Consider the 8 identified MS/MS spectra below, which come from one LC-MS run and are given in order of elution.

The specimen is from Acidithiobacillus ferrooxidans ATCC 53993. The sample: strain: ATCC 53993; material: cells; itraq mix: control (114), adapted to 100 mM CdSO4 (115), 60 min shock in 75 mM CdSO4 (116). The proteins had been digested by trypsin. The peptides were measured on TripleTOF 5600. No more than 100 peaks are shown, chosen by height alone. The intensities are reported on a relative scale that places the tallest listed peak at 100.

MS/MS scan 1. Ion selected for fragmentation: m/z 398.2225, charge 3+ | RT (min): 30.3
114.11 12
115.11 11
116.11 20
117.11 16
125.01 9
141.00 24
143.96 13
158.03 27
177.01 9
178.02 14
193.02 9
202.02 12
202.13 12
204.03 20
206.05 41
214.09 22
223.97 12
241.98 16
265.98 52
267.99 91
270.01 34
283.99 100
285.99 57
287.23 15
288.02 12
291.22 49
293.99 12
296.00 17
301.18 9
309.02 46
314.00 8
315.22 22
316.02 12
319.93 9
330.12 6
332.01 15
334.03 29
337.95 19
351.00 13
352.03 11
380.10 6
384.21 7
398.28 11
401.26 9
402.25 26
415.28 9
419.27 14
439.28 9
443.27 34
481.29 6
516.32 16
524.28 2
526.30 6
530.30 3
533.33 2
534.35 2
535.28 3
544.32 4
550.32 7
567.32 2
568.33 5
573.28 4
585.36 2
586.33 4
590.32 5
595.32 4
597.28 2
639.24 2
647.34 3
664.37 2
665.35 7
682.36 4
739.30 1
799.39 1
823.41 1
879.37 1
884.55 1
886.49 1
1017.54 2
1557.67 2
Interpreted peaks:
m/z 114.11: tag reporter
m/z 115.11: tag reporter
m/z 116.11: tag reporter
m/z 117.11: tag reporter
m/z 202.13: b1
m/z 291.22: y1
m/z 315.22: b2
m/z 401.26: y2-H2O
m/z 402.25: y2-NH3
m/z 415.28: a3
m/z 419.27: y2
m/z 443.27: b3
m/z 516.32: y3
m/z 573.28: b4-NH3
m/z 585.36: y4-H2O
m/z 586.33: y4-NH3
m/z 590.32: b4
ID: (itraq4)-GLQM(ox)SPQK(itraq4) - 99%
Elemental formula: C45[13C]6H89N13[15N]2O15S
Precursor mass error: -5.7 ppm
Share of listed intensity explained: 23%
From protein: Large ribosomal subunit protein uL22 (rplV, B5ELY4)
Location: 9-16

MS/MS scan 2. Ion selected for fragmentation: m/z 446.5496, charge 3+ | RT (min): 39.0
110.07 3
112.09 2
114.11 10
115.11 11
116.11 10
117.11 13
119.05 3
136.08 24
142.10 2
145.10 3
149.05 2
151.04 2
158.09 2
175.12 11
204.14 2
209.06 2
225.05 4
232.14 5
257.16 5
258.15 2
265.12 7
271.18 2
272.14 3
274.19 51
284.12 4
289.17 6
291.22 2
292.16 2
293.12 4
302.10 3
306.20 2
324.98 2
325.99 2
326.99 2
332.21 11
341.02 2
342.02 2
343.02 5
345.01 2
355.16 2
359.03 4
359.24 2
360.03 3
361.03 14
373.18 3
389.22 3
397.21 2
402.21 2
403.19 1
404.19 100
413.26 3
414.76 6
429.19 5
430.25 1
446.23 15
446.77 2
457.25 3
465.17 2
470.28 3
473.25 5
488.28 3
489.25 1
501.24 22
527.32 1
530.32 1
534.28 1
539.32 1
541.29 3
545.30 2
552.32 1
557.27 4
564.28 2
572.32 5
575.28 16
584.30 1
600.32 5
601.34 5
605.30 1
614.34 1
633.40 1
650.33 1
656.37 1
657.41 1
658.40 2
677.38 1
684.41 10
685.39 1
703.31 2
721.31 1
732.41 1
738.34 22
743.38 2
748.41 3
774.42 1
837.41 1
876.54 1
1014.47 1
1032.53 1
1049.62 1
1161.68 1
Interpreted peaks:
m/z 112.09: imm R-NH3
m/z 114.11: tag reporter
m/z 115.11: tag reporter
m/z 116.11: tag reporter
m/z 117.11: tag reporter
m/z 136.08: imm Y
m/z 158.09: y1-NH3
m/z 175.12: y1
m/z 204.14: a1
m/z 232.14: b1
m/z 257.16: y2-NH3
m/z 265.12: internal YE-CO
m/z 274.19: y2
m/z 289.17: b2
m/z 293.12: internal YE
m/z 302.10: internal EGD
m/z 389.22: y3
m/z 404.19: b3
m/z 473.25: a4
m/z 501.24: b4
m/z 557.27: y5-H2O
m/z 572.32: a5
m/z 575.28: y5
m/z 600.32: b5
m/z 721.31: y6-NH3
m/z 738.34: y6
m/z 837.41: y7
ID: (itraq4)-SGDPVYEGDVR - 99%
Elemental formula: C54[13C]3H88N15[15N]O21
Precursor mass error: -8.3 ppm
Share of listed intensity explained: 65%
From protein: Disulfide reductase (DN052_09105, A0A2W1KFS0)
Location: 111-121

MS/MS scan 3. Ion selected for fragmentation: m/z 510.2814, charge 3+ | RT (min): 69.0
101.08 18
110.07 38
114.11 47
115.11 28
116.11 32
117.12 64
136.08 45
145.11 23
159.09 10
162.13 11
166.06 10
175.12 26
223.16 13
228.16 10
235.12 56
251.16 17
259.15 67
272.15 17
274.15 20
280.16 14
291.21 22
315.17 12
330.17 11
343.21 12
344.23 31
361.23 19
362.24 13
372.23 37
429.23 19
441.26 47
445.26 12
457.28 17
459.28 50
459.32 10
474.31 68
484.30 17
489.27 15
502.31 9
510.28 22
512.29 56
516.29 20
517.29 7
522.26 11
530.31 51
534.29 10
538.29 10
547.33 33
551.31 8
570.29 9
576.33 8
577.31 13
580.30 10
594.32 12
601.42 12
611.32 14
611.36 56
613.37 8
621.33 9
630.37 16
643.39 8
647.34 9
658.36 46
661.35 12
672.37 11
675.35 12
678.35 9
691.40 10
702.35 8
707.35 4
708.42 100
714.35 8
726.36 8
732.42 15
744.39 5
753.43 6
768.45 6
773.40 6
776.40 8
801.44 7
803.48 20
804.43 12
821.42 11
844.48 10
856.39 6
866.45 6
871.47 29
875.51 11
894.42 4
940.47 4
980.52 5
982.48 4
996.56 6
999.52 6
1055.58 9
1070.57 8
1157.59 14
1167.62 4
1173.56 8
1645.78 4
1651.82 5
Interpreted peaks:
m/z 110.07: imm H
m/z 114.11: tag reporter
m/z 115.11: tag reporter
m/z 116.11: tag reporter
m/z 117.12: tag reporter
m/z 136.08: imm Y
m/z 175.12: y1
m/z 259.15: b1
m/z 343.21: y3-H2O
m/z 344.23: a2
m/z 372.23: b2
m/z 441.26: b3-H2O
m/z 457.28: y4-NH3
m/z 512.29: b4-H2O
m/z 530.31: b4
m/z 570.29: y10-H2O 2+
m/z 594.32: y5-NH3
m/z 611.36: y5
m/z 658.36: b5
m/z 708.42: y6
m/z 821.42: b6
m/z 871.47: y7
m/z 999.52: y8
m/z 1070.57: y9
m/z 1157.59: y10
ID: (itraq4)-NISAQYPHLSVR - 99%
Elemental formula: C65[13C]3H109N20[15N]O19
Precursor mass error: -3.7 ppm
Share of listed intensity explained: 48%

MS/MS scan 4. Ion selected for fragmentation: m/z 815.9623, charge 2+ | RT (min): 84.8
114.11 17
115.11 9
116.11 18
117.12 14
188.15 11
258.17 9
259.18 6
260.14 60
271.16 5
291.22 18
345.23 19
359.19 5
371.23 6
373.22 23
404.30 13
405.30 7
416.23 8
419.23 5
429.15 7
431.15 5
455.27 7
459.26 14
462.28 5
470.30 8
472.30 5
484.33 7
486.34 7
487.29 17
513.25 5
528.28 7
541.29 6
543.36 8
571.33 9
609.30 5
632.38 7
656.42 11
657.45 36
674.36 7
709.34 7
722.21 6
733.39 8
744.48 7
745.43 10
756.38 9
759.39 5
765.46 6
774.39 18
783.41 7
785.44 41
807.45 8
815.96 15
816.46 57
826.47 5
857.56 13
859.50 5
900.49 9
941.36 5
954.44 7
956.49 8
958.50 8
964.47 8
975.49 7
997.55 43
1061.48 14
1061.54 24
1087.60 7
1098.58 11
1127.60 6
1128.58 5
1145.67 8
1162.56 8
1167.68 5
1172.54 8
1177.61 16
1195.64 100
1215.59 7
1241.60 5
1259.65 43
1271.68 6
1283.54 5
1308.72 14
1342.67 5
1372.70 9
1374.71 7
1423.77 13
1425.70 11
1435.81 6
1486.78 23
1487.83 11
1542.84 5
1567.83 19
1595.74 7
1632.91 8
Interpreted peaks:
m/z 114.11: tag reporter
m/z 115.11: tag reporter
m/z 116.11: tag reporter
m/z 117.12: tag reporter
m/z 291.22: y1
m/z 404.30: y2
m/z 486.34: y3-NH3
m/z 543.36: y4-NH3
m/z 657.45: y5
m/z 744.48: y6
m/z 756.38: b6-H2O
m/z 774.39: b6
m/z 807.45: p-NH3 2+
m/z 857.56: y7
m/z 956.49: b8-H2O
m/z 1087.60: y9
m/z 1127.60: y10-NH3
m/z 1128.58: b10
ID: (itraq4)-LTQGDDLSPGVLK(itraq4) - 90%
Elemental formula: C66[13C]6H123N17[15N]2O23
Precursor mass error: -4.9 ppm
Share of listed intensity explained: 19%
From protein: DNA-directed RNA polymerase subunit beta (rpoB, B5ELX2)
Location: 1058-1070

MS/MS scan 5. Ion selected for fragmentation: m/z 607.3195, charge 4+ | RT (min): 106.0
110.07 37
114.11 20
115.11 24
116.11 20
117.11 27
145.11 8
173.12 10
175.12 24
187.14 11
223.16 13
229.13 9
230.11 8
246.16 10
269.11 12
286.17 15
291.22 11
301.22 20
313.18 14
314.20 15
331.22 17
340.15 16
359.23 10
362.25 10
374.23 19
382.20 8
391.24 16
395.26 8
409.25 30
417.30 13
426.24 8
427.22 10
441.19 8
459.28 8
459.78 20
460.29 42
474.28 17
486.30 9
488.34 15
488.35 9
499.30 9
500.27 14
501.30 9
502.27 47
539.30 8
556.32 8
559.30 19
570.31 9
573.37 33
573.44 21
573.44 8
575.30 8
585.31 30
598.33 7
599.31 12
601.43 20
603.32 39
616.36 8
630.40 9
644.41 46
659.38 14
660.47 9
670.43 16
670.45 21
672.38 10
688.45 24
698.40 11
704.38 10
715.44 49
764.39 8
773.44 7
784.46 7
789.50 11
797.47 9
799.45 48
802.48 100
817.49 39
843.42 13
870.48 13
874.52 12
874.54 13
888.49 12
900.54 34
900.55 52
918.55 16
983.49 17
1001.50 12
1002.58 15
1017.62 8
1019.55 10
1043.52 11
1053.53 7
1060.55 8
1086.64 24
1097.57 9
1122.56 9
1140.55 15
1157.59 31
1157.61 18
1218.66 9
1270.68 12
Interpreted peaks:
m/z 110.07: imm H
m/z 114.11: tag reporter
m/z 115.11: tag reporter
m/z 116.11: tag reporter
m/z 117.11: tag reporter
m/z 145.11: whole tag
m/z 175.12: y1
m/z 314.20: y2-NH3
m/z 331.22: y2
m/z 340.15: internal AMH
m/z 441.19: internal TAMH
m/z 474.28: a4
m/z 500.27: y4-NH3
m/z 502.27: b4
m/z 585.31: b5-H2O
m/z 598.33: y5-H2O
m/z 603.32: b5
m/z 616.36: y5
m/z 698.40: b6-H2O
m/z 704.38: y12 2+
m/z 799.45: b7-H2O
m/z 870.48: b8-H2O
m/z 888.49: b8
m/z 1019.55: b9
m/z 1043.52: y9-NH3
m/z 1060.55: y9
m/z 1097.57: y20-NH3 2+
m/z 1140.55: y10-NH3
m/z 1157.59: y10
m/z 1270.68: y11
ID: (itraq4)-ATGQTITAMHLPSIEDVADRR - 99%
Elemental formula: C99[13C]3H172N31[15N]O34S
Precursor mass error: -0.7 ppm
Share of listed intensity explained: 33%
From protein: ATP-dependent RNA helicase DeaD (deaD, A0A2W1K6B6)
Location: 364-384

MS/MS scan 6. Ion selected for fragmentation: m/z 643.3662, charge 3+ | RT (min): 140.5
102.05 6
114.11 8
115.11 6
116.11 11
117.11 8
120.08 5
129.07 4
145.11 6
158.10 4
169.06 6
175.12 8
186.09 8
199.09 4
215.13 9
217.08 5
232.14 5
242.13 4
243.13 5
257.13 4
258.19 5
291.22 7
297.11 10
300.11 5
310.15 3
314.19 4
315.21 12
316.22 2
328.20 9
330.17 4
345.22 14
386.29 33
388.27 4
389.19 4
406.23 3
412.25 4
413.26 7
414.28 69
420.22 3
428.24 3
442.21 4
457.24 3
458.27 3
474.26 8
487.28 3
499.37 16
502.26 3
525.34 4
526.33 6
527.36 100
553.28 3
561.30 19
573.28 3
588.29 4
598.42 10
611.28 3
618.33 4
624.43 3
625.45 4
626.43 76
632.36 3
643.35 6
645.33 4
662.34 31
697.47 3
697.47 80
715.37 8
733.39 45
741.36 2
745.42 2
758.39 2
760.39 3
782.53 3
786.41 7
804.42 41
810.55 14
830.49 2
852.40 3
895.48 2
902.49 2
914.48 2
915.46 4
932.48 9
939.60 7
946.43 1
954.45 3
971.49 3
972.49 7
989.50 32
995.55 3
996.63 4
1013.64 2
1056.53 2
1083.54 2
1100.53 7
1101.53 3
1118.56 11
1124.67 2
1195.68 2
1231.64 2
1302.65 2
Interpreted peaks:
m/z 102.05: imm E
m/z 114.11: tag reporter
m/z 115.11: tag reporter
m/z 116.11: tag reporter
m/z 117.11: tag reporter
m/z 145.11: whole tag
m/z 175.12: y1
m/z 186.09: internal GQ
m/z 232.14: y2
m/z 258.19: b1
m/z 315.21: b2
m/z 316.22: b2 isotope
m/z 328.20: y3-NH3
m/z 330.17: internal SEL
m/z 345.22: y3
m/z 386.29: a3
m/z 414.28: b3
m/z 457.24: y4-NH3
m/z 474.26: y4
m/z 499.37: a4
m/z 527.36: b4
m/z 561.30: y5
m/z 626.43: b5
m/z 662.34: y6
m/z 697.47: b6
m/z 715.37: y7-H2O
m/z 733.39: y7
m/z 786.41: y8-H2O
m/z 804.42: y8
m/z 810.55: b7
m/z 914.48: y9-H2O
m/z 915.46: y9-NH3
m/z 932.48: y9
m/z 939.60: b8
m/z 971.49: y10-H2O
m/z 989.50: y10
m/z 996.63: b9
m/z 1100.53: y11-H2O
m/z 1118.56: y11
m/z 1124.67: b10
m/z 1231.64: y12
m/z 1302.65: y13
ID: (itraq4)-IGVLVALEGQAATSELGR - 99%
Elemental formula: C81[13C]3H146N23[15N]O27
Precursor mass error: -4.8 ppm
Share of listed intensity explained: 77%
From protein: Elongation factor Ts (tsf, B5EQP9)
Location: 157-174

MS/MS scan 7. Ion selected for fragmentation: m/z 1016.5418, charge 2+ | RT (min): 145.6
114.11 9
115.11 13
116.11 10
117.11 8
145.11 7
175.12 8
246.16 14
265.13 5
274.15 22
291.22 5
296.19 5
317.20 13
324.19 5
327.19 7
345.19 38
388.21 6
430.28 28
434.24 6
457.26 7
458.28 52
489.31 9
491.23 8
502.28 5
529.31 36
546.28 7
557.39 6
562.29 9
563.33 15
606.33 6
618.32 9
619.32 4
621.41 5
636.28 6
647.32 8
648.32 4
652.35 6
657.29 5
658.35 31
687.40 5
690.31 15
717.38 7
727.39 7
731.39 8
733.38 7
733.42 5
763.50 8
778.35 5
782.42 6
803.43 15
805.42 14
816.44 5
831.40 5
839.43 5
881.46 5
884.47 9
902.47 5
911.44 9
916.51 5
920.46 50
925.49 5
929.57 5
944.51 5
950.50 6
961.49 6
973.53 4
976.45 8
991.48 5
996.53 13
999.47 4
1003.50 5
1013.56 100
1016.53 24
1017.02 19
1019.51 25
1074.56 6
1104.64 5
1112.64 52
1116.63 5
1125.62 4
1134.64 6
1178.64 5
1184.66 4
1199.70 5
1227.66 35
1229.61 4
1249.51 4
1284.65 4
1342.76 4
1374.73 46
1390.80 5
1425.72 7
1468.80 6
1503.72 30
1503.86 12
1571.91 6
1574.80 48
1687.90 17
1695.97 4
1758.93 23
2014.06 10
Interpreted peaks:
m/z 114.11: tag reporter
m/z 115.11: tag reporter
m/z 116.11: tag reporter
m/z 117.11: tag reporter
m/z 145.11: whole tag
m/z 175.12: y1
m/z 246.16: a1
m/z 274.15: b1
m/z 317.20: a2
m/z 345.19: b2
m/z 430.28: a3
m/z 458.28: b3
m/z 529.31: b4
m/z 562.29: y5
m/z 658.35: b5
m/z 803.43: y7
m/z 805.42: b6
m/z 916.51: y8
m/z 920.46: b7
m/z 996.53: y9-NH3
m/z 1013.56: y9
m/z 1019.51: b8
m/z 1112.64: y10
m/z 1227.66: y11
m/z 1342.76: b11
m/z 1374.73: y12
m/z 1574.80: y14
m/z 1687.90: y15
m/z 1758.93: y16
ID: (itraq4)-EALAEFDVPILQAGMQR - 99%
Elemental formula: C87[13C]3H146N23[15N]O27S
Precursor mass error: +5.4 ppm
Share of listed intensity explained: 60%
From protein: Cobyrinic acid a,c-diamide synthase (DN052_07785, A0A2W1KPH8)
Location: 157-173

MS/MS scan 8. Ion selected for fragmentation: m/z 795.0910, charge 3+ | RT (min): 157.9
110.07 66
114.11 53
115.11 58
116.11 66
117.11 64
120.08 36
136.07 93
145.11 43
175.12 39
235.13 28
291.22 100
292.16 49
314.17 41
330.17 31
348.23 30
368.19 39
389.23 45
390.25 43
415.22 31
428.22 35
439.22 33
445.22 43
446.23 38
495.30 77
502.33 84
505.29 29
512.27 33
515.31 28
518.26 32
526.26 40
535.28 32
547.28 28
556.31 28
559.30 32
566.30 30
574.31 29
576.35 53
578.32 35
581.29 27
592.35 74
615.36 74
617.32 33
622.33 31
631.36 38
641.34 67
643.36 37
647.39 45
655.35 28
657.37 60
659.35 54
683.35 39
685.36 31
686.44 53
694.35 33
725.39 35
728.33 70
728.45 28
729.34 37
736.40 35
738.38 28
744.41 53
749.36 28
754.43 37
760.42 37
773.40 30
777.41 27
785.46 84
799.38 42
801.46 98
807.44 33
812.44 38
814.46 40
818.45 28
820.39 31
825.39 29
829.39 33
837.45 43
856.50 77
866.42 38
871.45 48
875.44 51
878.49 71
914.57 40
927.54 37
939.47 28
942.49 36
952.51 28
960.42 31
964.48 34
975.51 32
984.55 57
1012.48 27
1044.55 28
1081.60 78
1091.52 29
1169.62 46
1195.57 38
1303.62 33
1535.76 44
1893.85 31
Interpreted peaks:
m/z 114.11: tag reporter
m/z 115.11: tag reporter
m/z 116.11: tag reporter
m/z 117.11: tag reporter
m/z 145.11: whole tag
m/z 175.12: y1
m/z 389.23: b2
m/z 502.33: b3
m/z 686.44: b5
m/z 728.45: y8
m/z 785.46: y9
m/z 801.46: b6
m/z 856.50: y10
m/z 927.54: y11
m/z 984.55: y12
m/z 1081.60: y13
m/z 1169.62: b10-H2O
ID: (itraq4)-MLLLADIASDDPGAAGAAAAAVVR - 90%
Elemental formula: C100[13C]3H175N28[15N]O33S
Precursor mass error: -7.8 ppm
Share of listed intensity explained: 23%
From protein: DUF3683 domain-containing protein (DN052_00595, A0A2W1K4N8)
Location: 459-482